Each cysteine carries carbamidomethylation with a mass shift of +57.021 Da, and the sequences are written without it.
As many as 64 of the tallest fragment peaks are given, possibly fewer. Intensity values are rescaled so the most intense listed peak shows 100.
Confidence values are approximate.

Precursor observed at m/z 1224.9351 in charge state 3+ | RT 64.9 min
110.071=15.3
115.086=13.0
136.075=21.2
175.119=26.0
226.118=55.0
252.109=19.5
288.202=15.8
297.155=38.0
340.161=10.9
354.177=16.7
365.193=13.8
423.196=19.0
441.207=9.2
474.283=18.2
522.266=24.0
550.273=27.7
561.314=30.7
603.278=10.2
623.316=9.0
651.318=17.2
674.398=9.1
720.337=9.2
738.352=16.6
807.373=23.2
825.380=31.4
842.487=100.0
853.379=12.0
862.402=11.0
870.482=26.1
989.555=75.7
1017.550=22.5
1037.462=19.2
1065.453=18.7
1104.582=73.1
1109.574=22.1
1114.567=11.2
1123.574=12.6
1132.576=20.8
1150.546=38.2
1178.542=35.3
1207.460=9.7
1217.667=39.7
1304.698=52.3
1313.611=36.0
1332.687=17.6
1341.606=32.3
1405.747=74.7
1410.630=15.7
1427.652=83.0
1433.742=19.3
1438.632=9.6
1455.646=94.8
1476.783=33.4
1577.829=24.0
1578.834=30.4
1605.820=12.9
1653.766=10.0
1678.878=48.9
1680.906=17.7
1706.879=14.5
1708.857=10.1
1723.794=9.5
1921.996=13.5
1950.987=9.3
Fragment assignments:
175.119: y1 +R
288.202: y2 +L
474.283: y3 +W
561.314: y4 +S
674.398: y5 +L
842.487: y7 +PA
989.555: y8 +F
1104.582: y9 +D
1217.667: y10 +L
1304.698: y11 +S
1405.747: y12 +T
1476.783: y13 +A
1577.829: y14 +T
1678.878: y15 +T
1123.574: y21^2
252.109: b2 +HN
365.193: b3 +I
550.273: b5 +GQ
651.318: b6 +T
738.352: b7 +S
825.380: b8 +S
1037.462: b10 +PD
1150.546: b11 +I
1313.611: b12 +Y
1427.652: b13 +N
1723.794: b16 +PQA
862.402: b16^2
1114.567: y21-18^2
720.337: b7-18
807.373: b8-18
1410.630: b13-17
226.118: internal PQ
297.155: internal PQA
340.161: internal NPQ
354.177: internal PQAG
603.278: internal PDIYN
110.071: immonium H
136.075: immonium Y
1578.834: y14 13C
ID: HNIGQTSSPDIYNPQAGS(+27.99)VTTATSLDFPALSWLR
Match probability: 60%
Lower-ranked matches: HNIGQTSSPDIYNPQAGSVT(+27.99)TATSLDFPALSWLR (15%); HNIGQTSSPDIYNPQAGSVTT(+27.99)ATSLDFPALSWLR (10%)
These differ only in where the modification sits.
From protein: Glycinin G1 (GY1, P04776)
Residues: 323-356
Neutral mass: 3671.783 Da

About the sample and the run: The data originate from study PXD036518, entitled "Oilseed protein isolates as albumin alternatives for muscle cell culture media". Experimental condition: organism: Glycine max; material: soybean protein isolate; extract: alkaline extraction, acid precipitation, soluble at pH 7.2, ultrafiltration 3 kDa. The proteins underwent trypsin digestion. Spectra were acquired by HCD fragmentation; the instrument was Orbitrap Exploris 480.